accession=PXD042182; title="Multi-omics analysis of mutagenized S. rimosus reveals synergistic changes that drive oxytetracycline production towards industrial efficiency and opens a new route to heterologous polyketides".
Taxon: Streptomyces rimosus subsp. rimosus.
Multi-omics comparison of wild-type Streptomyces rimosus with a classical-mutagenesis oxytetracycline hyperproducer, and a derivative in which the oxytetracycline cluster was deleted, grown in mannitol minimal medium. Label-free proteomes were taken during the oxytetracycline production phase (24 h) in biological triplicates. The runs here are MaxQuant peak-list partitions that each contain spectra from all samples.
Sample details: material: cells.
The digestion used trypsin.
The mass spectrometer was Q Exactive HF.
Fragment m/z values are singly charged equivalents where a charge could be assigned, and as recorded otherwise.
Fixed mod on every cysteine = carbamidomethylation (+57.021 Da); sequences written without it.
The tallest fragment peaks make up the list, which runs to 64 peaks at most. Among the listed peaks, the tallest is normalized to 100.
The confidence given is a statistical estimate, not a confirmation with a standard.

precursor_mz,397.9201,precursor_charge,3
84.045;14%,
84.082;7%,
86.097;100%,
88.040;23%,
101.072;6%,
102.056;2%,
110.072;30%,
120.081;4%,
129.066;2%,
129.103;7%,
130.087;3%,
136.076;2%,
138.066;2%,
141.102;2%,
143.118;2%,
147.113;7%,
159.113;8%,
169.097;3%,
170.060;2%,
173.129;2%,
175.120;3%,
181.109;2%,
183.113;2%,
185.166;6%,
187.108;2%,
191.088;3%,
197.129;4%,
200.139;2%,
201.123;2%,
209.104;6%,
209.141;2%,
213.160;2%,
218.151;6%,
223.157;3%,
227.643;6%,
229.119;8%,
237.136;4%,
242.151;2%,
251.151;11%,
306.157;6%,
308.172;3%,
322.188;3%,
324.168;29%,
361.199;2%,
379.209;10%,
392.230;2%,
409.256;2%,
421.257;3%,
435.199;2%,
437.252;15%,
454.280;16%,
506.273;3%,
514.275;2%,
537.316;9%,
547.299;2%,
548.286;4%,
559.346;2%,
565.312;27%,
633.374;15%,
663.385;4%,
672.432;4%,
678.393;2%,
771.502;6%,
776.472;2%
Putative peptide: VLAHVIELVAK
Confidence in the match: confident
PTMs: none | Precursor error: -0.2 ppm | Matched intensity: 45% | Protein: Phthiocerol synthesis polyketide synthase type I PpsE (ppsE1, A0ABY3YRZ8) | Position in protein: 922-932 | Taxon: Streptomyces rimosus
Ion assignments:
84.045: Imm-E-H2O
84.082: Imm-K-NH3
86.097: Imm-L/I
102.056: Imm-E
110.072: Imm-H
129.103: y1-H2O
130.087: y1-NH3
147.113: y1
159.113: y3²⁺
185.166: a2
200.139: y2-H2O
201.123: y2-NH3
213.160: b2
218.151: y2
308.172: int AHV
322.188: int LAH
421.257: b4
559.346: y5
672.432: y6
771.502: y7